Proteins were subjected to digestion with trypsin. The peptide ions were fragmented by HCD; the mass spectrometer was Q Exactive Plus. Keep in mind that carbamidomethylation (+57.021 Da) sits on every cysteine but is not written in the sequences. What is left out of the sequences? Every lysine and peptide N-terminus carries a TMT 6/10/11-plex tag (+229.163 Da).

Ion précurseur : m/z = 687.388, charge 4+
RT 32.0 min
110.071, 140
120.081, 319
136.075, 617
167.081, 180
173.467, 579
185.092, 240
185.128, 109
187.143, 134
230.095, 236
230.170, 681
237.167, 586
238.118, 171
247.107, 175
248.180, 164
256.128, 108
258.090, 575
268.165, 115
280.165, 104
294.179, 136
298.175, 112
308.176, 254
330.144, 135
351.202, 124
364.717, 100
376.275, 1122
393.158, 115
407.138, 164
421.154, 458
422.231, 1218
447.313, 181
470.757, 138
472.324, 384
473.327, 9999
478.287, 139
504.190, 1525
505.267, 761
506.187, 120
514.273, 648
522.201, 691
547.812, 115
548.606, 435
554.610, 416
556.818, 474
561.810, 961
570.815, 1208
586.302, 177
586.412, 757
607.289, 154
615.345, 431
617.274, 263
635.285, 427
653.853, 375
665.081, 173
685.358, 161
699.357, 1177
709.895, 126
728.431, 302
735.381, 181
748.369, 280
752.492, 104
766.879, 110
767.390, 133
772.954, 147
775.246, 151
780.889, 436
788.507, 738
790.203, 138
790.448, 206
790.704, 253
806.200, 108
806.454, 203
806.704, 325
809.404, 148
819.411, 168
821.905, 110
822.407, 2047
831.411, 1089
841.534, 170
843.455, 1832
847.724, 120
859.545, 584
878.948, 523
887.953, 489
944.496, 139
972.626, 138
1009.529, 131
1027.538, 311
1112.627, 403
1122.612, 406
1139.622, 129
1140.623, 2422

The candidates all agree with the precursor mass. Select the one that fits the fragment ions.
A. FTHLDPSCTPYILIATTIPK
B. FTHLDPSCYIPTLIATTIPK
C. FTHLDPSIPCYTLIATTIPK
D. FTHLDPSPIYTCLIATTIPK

Best fit: C

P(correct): 99%
Peak labels: 110.071 Imm-H; 120.081 Imm-F; 136.075 Imm-Y; 167.081 internal PS-H2O; 185.092 internal PS; 185.128 internal IA; 230.095 internal PC-CO; 230.170 whole tag; 237.167 y(2)++; 258.090 internal PC; 280.165 internal PSI-H2O; 298.175 internal PSI; 308.176 b(3)++; 364.717 b(4)++; 376.275 y(1); 421.154 internal PCY; 422.231 b(5)++; 470.757 b(6)++; 473.327 y(2); 478.287 b(2); 505.267 b(7)-H2O++; 514.273 b(7)++; 522.201 internal PCYT; 561.810 b(8)-H2O++; 570.815 b(8)++; 586.412 y(3); 615.345 b(3); 635.285 internal PCYTL; 699.357 b(10)++; 728.431 b(4); 748.369 internal PCYTLI; 780.889 b(11)++; 788.507 y(5); 822.407 b(12)-H2O++; 831.411 b(12)++; 841.534 y(6)-H2O; 843.455 b(5); 859.545 y(6); 878.948 b(13)-H2O++; 887.953 b(13)++; 944.496 b(14)++; 972.626 y(7); 1009.529 b(7)-H2O; 1027.538 b(7); 1112.627 a(8); 1122.612 b(8)-H2O; 1140.623 b(8)